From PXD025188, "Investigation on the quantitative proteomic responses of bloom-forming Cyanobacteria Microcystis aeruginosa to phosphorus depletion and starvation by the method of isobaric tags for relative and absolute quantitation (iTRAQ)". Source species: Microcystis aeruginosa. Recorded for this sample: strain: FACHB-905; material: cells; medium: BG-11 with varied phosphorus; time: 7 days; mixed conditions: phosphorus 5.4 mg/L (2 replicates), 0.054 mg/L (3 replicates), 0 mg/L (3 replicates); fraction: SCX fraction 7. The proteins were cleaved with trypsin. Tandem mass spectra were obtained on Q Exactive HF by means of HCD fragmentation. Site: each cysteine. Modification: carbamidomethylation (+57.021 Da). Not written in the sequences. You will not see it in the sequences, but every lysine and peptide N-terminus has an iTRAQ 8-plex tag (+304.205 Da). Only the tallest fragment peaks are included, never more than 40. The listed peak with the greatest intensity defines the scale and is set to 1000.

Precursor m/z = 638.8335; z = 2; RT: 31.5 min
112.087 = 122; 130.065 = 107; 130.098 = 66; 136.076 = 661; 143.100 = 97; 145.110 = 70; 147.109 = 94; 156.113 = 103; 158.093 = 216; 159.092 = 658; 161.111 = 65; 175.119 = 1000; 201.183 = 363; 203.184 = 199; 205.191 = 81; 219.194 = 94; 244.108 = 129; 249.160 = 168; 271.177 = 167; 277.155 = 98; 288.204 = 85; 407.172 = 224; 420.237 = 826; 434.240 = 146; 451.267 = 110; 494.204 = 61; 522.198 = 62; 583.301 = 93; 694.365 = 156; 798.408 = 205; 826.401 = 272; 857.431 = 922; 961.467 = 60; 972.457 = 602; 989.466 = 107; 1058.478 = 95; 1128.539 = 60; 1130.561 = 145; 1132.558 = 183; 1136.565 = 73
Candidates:
1. DYGWYLR, probability 0.95
Modifications: only the fixed ones
Chemical formula: C54[13C]7H85N14[15N]O15
Calculated monoisotopic mass: 1275.6555 Da
Mass error: -2.4 ppm
Explained intensity: 71%
Bonds covered: 5 of 6
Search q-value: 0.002
Species: Microcystis aeruginosa
Order taken from the database: G3-W4
Peak annotations: 112.087 is imm. R-NH3, 136.076 is imm. Y, 158.093 is y1-NH3, 159.092 is imm. W, 175.119 is y1, 244.108 is internal GW, 249.160 is internal YL-CO, 271.177 is y2-NH3, 277.155 is internal YL, 288.204 is y2, 407.172 is internal YGW, 420.237 is b1, 434.240 is y3-NH3, 451.267 is y3, 583.301 is b2, 694.365 is y5, 798.408 is a4, 826.401 is b4, 857.431 is y6, 961.467 is a5, 989.466 is b5